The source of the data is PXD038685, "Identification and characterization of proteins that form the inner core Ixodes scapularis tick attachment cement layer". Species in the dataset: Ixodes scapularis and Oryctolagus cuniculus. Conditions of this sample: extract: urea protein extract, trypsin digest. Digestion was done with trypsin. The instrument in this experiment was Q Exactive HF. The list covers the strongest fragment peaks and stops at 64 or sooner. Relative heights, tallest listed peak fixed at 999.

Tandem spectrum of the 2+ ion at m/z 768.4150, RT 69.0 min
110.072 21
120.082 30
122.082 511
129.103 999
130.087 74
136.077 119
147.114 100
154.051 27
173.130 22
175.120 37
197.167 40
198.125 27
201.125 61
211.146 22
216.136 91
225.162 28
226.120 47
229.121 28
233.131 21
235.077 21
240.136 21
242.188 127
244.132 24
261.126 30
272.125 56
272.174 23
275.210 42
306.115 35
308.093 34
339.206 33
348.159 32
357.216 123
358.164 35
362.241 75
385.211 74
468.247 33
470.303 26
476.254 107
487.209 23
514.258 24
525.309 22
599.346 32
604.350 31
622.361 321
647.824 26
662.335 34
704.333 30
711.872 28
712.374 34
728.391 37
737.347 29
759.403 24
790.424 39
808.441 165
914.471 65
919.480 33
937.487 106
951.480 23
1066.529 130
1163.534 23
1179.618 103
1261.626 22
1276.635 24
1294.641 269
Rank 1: LKDLEEWPYSKK
Confidence in the match: near certain, 99%
Modified residues: none; Error: +8.0 ppm; Cleavages seen: 11 of 11; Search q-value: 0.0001; Observed mass: 1534.815 Da
Peak labels:
110.072 21 unknown
120.082 30 unknown
122.082 511 unknown
129.103 999 y1-H2O
130.087 74 y1-NH3
136.077 119 Y immonium
147.114 100 y1
154.051 27 unknown
173.130 22 unknown
175.120 37 unknown
197.167 40 unknown
198.125 27 int SK-H2O
201.125 61 int DL-CO
211.146 22 unknown
216.136 91 int SK
225.162 28 b2-NH3
226.120 47 unknown
229.121 28 int DL
233.131 21 int PY-CO
235.077 21 unknown
240.136 21 unknown
242.188 127 b2
244.132 24 int KD
261.126 30 int PY
272.125 56 unknown
272.174 23 unknown
275.210 42 y2
306.115 35 unknown
308.093 34 unknown
339.206 33 b3-H2O
348.159 32 int PYS
357.216 123 b3
358.164 35 int DLE
362.241 75 y3
385.211 74 unknown
468.247 33 unknown
470.303 26 b4
476.254 107 int PYSK
487.209 23 int DLEE
514.258 24 unknown
525.309 22 y4
599.346 32 b5
604.350 31 y5-H2O
622.361 321 y5
647.824 26 y10^2+
662.335 34 unknown
704.333 30 unknown
711.872 28 y11^2+
712.374 34 y11^2+ 13C
728.391 37 b6
737.347 29 unknown
759.403 24 parent-H2O^2+
790.424 39 y6-H2O
808.441 165 y6
914.471 65 b7
919.480 33 y7-H2O
937.487 106 y7
951.480 23 unknown
1066.529 130 y8
1163.534 23 unknown
1179.618 103 y9
1261.626 22 b10
1276.635 24 y10-H2O
1294.641 269 y10